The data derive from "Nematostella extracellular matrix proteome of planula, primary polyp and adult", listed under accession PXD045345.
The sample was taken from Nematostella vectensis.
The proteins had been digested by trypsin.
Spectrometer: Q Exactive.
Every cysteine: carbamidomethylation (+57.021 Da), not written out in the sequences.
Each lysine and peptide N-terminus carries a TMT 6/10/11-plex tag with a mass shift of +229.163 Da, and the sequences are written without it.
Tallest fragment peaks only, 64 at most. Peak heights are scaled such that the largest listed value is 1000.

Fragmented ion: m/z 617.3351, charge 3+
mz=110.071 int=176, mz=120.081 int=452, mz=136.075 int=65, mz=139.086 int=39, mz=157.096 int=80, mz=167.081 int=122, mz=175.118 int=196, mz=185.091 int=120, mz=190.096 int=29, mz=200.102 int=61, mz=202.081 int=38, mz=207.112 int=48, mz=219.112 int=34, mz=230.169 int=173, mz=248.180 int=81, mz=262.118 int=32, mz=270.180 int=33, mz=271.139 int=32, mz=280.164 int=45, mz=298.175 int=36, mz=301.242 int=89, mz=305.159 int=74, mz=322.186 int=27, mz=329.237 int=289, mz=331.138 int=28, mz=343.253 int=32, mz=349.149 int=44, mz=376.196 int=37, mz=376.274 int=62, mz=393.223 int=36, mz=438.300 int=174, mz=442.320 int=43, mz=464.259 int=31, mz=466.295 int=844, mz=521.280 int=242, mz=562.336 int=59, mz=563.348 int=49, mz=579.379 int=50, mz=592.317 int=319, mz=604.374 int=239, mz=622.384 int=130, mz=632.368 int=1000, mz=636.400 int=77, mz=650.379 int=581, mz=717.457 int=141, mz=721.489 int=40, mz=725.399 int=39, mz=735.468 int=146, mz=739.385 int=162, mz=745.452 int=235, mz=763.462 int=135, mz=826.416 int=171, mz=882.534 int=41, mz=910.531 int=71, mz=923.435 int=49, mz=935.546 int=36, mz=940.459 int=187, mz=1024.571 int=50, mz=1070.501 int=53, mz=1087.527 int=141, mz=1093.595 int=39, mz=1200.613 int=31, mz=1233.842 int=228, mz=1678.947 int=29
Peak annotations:
| m/z | ion |
|---|---|
| 175.118 | y1 +R |
| 322.186 | y2 +F |
| 393.223 | y3 +A |
| 464.259 | y4 +A |
| 521.280 | y5 +G |
| 592.317 | y6 +A |
| 739.385 | y7 +F |
| 826.416 | y8 +S |
| 940.459 | y9 +N |
| 1087.527 | y10 +F |
| 1200.613 | y11 +I |
| 329.237 | b1 +V |
| 466.295 | b2 +H |
| 563.348 | b3 +P |
| 650.379 | b4 +S |
| 763.462 | b5 +I |
| 910.531 | b6 +F |
| 1024.571 | b7 +N |
| 305.159 | y2-17 |
| 376.196 | y3-17 |
| 923.435 | y9-17 |
| 1070.501 | y10-17 |
| 632.368 | b4-18 |
| 745.452 | b5-18 |
| 1093.595 | b8-18 |
| 301.242 | a1 |
| 438.300 | a2 |
| 622.384 | a4 |
| 735.468 | a5 |
| 882.534 | a6 |
| 157.096 | internal-PS-28 |
| 167.081 | internal-PS-18 |
| 185.091 | internal-PS |
| 200.102 | internal-AGA |
| 202.081 | internal-NS |
| 219.112 | internal-FA |
| 262.118 | internal-FN |
| 271.139 | internal-AGAA |
| 280.164 | internal-PSI-18 |
| 298.175 | internal-PSI |
| 331.138 | internal-FNS-18 |
| 349.149 | internal-FNS |
| 110.071 | imm(H) |
| 120.081 | imm(F) |
| 230.169 | whole tag |
Best hit: VHPSIFNSFAGAAFR
Assignment confidence: 0.99
Also possible: none found
Formula: C84[13C]4H129N22[15N]O21 | Monoisotopic mass: 1848.9838 Da | Matched intensity: 84% | Backbone bonds with an ion: 14 of 14 | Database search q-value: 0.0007 | From protein: Uncharacterized protein (NEMVEDRAFT_v1g142064, A7T1P5) | Location: 305-319 | Order not shown by the fragments: none